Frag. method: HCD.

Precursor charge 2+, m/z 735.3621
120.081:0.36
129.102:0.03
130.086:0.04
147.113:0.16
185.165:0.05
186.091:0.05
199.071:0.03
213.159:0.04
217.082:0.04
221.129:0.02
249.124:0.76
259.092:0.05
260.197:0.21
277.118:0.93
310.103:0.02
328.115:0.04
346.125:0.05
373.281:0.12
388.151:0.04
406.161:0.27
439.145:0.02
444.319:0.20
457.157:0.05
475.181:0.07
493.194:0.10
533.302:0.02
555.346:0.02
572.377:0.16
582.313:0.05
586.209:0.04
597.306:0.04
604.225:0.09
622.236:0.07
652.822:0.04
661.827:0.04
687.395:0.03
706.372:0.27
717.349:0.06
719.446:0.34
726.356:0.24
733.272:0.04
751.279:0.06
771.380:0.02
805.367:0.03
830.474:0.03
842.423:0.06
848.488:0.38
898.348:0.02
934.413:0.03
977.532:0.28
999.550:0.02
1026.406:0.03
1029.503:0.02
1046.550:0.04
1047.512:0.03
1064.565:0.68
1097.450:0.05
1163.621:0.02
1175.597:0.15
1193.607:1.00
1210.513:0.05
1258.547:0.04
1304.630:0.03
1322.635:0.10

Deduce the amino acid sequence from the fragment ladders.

Precursor neutral mass is 1468.710 Da (m/z 735.3621, charge state 2+).

With water plus a proton (19.018) as the starting point, the y ladder from the C-terminus reads:
y1 147.113: +128.095 = K
y2 260.197: +113.084 = L/I
y3 373.281: +113.084 = L/I
y4 444.319: +71.038 = A
y5 572.377: +128.058 = Q
y6 719.446: +147.069 = F
y7 848.488: +129.042 = E
y8 977.532: +129.044 = E
y9 1064.565: +87.033 = S
y10 1193.607: +129.042 = E
Subtracting the last y ion from MH+: 276.11 = perhaps E + F (order unknown)

b ions in order from the N-terminus, measured from a proton (1.007):
b2 277.118: +276.111 = perhaps E + F (order unknown)
b3 406.161: +129.043 = E
b4 493.194: +87.033 = S
b5 622.236: +129.042 = E
b6 751.279: +129.043 = E
b7 898.348: +147.069 = F
b8 1026.406: +128.058 = Q
b9 1097.450: +71.044 = A
Taking water and the last b ion from MH+ leaves 354.26 = a stretch that the mass alone does not identify

Combined: <276.111>ESEEFQALLK. These steps give only the mass of each gap. Each L may be isoleucine.

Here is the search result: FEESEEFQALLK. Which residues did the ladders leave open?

276.111 = FE (calculated 276.111)
The peptide's calculated mass is 1468.709 Da.

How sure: high, 99%
What each peak is: immonium F = 120.081; y1-H2O = 129.102; y1-NH3 = 130.086; y1 = 147.113; internal-ES-H2O = 199.071; internal-ES = 217.082; a2 = 249.124; internal-EE = 259.092; y2 = 260.197; b2 = 277.118; internal-EES-H2O = 328.115; internal-EES = 346.125; y3 = 373.281; b3-H2O = 388.151; b3 = 406.161; y4 = 444.319; b4-H2O = 475.181; b4 = 493.194; y5-NH3 = 555.346; y5 = 572.377; y10²⁺ = 597.306; b5-H2O = 604.225; b5 = 622.236; y11-H2O²⁺ = 652.822; y11²⁺ = 661.827; y6 = 719.446; p-H2O²⁺ = 726.356; b6-H2O = 733.272; b6 = 751.279; y7-H2O = 830.474; y7 = 848.488; b7 = 898.348; y8 = 977.532; b8 = 1026.406; y9-H2O = 1046.550; y9 = 1064.565; b9 = 1097.450; y10-H2O = 1175.597; y10 = 1193.607; y11-H2O = 1304.630